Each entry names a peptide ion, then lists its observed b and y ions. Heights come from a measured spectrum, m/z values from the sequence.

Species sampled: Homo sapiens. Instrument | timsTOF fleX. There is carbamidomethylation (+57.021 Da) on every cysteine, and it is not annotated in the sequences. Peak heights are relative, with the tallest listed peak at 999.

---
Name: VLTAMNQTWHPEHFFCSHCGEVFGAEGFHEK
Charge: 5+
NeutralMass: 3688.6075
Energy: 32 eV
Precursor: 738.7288
Mz: [309.156,314.207,413.214,511.241,560.283,560.775,617.304,630.328,733.822,746.347,802.352,817.384,845.868,846.901,874.405,1021.474,1072.951,1120.542,1182.572,1254.528,1306.606]
I: [368,281,117,389,147,350,731,290,999,255,134,385,605,380,195,134,268,536,260,216,147]
annotation: ["y5²⁺","b3","y3","y9²⁺","y4","y10²⁺","y5","b6","y13²⁺","y6","y14²⁺","y7","y15²⁺","b14²⁺","y8","y9","y18²⁺","y10","b10","y21²⁺","y12"]

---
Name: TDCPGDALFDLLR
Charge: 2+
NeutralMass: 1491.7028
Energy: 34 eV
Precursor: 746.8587
Mz: [217.082,288.203,377.113,401.287,474.165,516.314,531.187,646.214,663.382,717.251,776.466,830.335,847.504,962.531,977.403,1019.552,1092.430,1116.605,1205.514,1276.635,1318.598,1391.662]
I: [12,33,703,61,46,167,90,102,332,120,272,140,313,130,70,247,22,999,23,31,24,5]
annotation: ["b2","y2","b3","y3","b4","y4","b5","b6","y5","b7","y6","b8","y7","y8","b9","y9","b10","y10","b11","y11","b12","y12"]

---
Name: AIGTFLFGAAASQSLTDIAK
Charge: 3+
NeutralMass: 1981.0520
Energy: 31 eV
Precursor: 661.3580
Mz: [331.234,490.266,547.309,603.350,660.393,690.362,747.425,807.440,875.483,878.477,949.514,962.515,1020.551,1033.552,1104.589,1232.648]
I: [349,288,402,416,396,845,999,221,349,215,161,315,389,94,154,469]
annotation: ["y3","b5","y5","b6","y6","y14²⁺","y7","b8","y8","b9","b10","y9","b11","y10","y11","y13"]

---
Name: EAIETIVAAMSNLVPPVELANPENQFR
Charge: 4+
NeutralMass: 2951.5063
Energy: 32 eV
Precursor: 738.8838
Mz: [314.171,395.696,443.214,452.717,544.261,564.289,657.345,693.331,707.360,755.886,756.414,790.384,805.420,827.451,861.962,898.488,904.427,918.984,975.464,1029.529,1063.539,1088.548,1116.561,1217.591,1230.604,1413.712,1442.756]
I: [402,621,378,306,209,233,276,519,475,999,199,582,296,340,281,456,402,242,417,340,136,145,107,344,218,189,242]
annotation: ["b3","y6²⁺","b4","y7²⁺","b5","y4","b6","y5","y12²⁺","y13²⁺","b7","y6","y14²⁺","b8","y15²⁺","b9","y7","y16²⁺","y8","b10","y19²⁺","y9","b11","y10","b12","y12","b14"]

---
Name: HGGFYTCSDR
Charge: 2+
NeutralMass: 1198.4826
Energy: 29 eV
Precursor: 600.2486
Mz: [377.178,399.178,537.209,562.241,638.256,663.289,801.320,823.319,910.351,948.388,1005.409,1025.378,1062.431]
I: [318,411,269,338,201,264,896,274,274,122,343,54,999]
annotation: ["y3","b4","y4","b5","y5","b6","y6","b7","b8","y7","y8","b9","y9"]